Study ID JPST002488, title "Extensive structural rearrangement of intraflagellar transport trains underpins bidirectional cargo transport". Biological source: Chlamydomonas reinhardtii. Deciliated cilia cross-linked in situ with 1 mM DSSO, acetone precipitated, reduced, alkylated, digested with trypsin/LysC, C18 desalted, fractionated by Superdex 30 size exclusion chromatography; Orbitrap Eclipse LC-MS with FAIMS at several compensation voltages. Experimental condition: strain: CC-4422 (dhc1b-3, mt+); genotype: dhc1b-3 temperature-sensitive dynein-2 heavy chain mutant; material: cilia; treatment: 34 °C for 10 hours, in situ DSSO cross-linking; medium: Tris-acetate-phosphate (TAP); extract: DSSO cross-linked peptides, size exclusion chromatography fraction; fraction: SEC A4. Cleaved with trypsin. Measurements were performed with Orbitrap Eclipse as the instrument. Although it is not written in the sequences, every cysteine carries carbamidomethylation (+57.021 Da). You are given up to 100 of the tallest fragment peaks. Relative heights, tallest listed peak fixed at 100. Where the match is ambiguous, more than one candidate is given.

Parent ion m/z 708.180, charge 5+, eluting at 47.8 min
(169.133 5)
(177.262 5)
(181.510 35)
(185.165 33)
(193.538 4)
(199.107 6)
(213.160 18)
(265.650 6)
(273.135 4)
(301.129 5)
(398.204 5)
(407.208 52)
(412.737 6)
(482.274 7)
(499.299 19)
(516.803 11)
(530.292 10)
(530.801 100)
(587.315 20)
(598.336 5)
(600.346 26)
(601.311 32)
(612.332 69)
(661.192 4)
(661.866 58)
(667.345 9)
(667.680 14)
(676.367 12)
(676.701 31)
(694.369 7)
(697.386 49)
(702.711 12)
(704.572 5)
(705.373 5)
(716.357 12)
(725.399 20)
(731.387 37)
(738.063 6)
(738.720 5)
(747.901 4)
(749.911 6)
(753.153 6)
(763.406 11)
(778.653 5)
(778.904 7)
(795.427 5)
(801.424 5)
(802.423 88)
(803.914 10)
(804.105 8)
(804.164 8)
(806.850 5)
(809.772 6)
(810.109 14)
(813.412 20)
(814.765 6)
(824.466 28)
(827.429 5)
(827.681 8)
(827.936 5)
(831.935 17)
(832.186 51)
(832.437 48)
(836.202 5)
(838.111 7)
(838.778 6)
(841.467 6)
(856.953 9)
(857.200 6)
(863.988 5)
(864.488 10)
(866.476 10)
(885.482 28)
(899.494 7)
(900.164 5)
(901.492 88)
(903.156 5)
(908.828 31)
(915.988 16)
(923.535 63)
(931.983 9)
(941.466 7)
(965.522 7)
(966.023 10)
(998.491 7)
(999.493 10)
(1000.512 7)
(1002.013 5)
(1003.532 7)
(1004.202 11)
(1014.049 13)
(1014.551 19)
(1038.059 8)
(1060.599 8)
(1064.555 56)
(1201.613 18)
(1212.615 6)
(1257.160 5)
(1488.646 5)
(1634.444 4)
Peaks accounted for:
ion	m/z
y6	530.29
y6^2+	265.65
y7	587.32
y8	716.36
y9	813.41
y9^2+	407.21
y11	941.47
y12	998.49
y14	1212.62
b2	213.16
b13^2+	795.43
b18^2+	1038.06
b19^3+	738.06
b25^3+	908.83
y9-H2O^2+	398.20
y21-H2O^2+	965.52
a2	185.17
precursor-H2O^5+	704.57
y21-H2O^2+ M+1	966.02
Best candidate: LVITPLTDRCYRTLMGAIHLTLGGAPEGPAGTGK
Conf.: 90%
Chemical formula: C155H258N44O46S2 | Intensity explained: 16% | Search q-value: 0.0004 | Measured neutral mass: 3535.864 Da